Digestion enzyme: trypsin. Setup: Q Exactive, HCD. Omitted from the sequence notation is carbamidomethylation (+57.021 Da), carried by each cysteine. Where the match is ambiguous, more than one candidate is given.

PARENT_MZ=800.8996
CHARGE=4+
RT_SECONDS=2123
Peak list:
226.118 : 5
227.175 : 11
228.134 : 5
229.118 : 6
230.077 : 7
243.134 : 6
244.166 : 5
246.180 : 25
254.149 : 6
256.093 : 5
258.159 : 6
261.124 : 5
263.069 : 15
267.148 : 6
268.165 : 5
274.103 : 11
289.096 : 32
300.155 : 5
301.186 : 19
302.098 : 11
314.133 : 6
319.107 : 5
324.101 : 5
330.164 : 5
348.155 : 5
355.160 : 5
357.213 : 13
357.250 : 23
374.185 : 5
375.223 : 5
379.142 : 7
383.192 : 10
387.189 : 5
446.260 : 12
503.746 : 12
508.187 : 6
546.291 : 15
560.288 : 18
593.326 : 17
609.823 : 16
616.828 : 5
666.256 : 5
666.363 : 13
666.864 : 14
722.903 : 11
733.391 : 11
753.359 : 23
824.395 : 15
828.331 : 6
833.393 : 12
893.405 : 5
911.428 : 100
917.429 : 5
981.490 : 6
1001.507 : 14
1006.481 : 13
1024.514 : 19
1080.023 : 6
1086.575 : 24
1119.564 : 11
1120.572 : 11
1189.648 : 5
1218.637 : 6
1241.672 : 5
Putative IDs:
#1 KKYPTDGSEIVLLTDGEDNTISACFAEVK [0.99]
Modifications: only the fixed ones
Elemental formula: C139H222N34O50S
Theoretical neutral mass: 3199.5595 Da
Precursor mass error: +3.1 ppm
Bonds covered: 15 of 28
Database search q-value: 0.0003
Neutral mass: 3199.569 Da
Explained peaks: 246.180 y2; 375.223 y3; 446.260 y4; 593.326 y5; 753.359 y6; 824.395 y7; 911.428 y8; 1024.514 y9; 733.391 b6; 1006.481 b9; 503.746 b9++; 1119.564 b10; 560.288 b10++; 1218.637 b11; 609.823 b11++; 666.363 b12++; 722.903 b13++; 981.490 b18++; 357.213 y3-H2O; 387.189 b7-NH3++; 1080.023 b20-H2O++; 227.175 int LL; 229.118 int EV; 230.077 int DN; 243.134 int EI; 256.093 int TDG-H2O; 261.124 int YP; 274.103 int TDG; 300.155 int AEV; 302.098 int DGE; 314.133 int PTD; 319.107 int SAC; 330.164 int SEI; 348.155 int FAE; 379.142 int ACF; 508.187 int CFAE; 666.864 b12++ isotope; 1120.572 b10 isotope